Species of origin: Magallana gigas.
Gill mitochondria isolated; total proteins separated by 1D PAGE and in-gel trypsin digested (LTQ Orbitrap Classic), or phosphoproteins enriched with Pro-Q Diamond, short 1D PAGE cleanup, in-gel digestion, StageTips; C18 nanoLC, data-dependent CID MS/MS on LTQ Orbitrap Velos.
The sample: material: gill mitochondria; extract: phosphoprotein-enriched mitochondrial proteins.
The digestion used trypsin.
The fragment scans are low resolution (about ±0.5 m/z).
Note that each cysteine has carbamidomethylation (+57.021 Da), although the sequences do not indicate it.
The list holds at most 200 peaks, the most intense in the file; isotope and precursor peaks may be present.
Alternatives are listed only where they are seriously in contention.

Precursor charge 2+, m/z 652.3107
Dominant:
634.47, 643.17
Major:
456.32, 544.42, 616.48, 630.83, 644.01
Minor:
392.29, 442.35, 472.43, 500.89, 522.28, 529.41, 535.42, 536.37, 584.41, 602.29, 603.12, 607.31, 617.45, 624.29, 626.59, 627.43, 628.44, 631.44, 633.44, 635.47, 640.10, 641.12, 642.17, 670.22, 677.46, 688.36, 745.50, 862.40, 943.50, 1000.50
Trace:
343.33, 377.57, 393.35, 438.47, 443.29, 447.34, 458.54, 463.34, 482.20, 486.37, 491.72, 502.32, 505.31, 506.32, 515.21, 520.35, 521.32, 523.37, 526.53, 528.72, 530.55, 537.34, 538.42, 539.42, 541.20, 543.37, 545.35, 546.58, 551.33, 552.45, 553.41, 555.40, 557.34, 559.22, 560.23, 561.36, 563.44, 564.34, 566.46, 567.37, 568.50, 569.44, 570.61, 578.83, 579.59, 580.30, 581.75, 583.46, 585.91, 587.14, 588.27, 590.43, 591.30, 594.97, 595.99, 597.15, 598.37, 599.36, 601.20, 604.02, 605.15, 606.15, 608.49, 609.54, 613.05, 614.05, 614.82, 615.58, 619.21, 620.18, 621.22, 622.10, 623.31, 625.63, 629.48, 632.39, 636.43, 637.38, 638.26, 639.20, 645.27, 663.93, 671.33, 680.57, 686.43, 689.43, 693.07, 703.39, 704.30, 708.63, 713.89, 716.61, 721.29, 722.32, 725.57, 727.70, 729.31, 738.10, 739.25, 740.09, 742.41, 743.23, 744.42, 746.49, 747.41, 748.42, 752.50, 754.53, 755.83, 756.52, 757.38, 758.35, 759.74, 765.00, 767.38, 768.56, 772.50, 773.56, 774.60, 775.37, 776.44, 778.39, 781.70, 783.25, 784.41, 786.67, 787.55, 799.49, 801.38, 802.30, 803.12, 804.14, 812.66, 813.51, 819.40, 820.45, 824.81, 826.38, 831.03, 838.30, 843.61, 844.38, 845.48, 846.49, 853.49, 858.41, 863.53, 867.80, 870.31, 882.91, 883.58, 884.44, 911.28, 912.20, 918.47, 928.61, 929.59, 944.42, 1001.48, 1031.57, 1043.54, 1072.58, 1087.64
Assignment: DTSGPTESSPLGR
Conf.: high
Elemental formula: C52H86N16O23; Theoretical neutral mass: 1302.6052 Da; Precursor error: +1.3 ppm; Share of listed intensity explained: 28%; Backbone bonds with an ion: 9 of 12
Annotation:
- y(4), 442.35
- y(4) M+1, 443.29
- y(9) 2+, 472.43
- y(10) 2+, 500.89
- y(5), 529.41
- y(5) M+1, 530.55
- y(11) 2+, 544.42
- y(6)-H2O, 598.37
- y(6), 616.48
- y(6) M+1, 617.45
- prec-H2O 2+, 643.17
- b(7), 688.36
- b(7) M+1, 689.43
- y(7), 745.50
- y(7) M+1, 746.49
- b(8)-H2O, 757.38
- b(8)-H2O M+1, 758.35
- b(8), 775.37
- b(8) M+1, 776.44
- b(9)-H2O, 844.38
- b(9)-H2O M+1, 845.48
- y(8), 846.49
- b(9), 862.40
- b(9) M+1, 863.53
- y(9), 943.50
- y(9) M+1, 944.42
- y(10), 1000.50
- y(10) M+1, 1001.48
- b(11), 1072.58
- y(11), 1087.64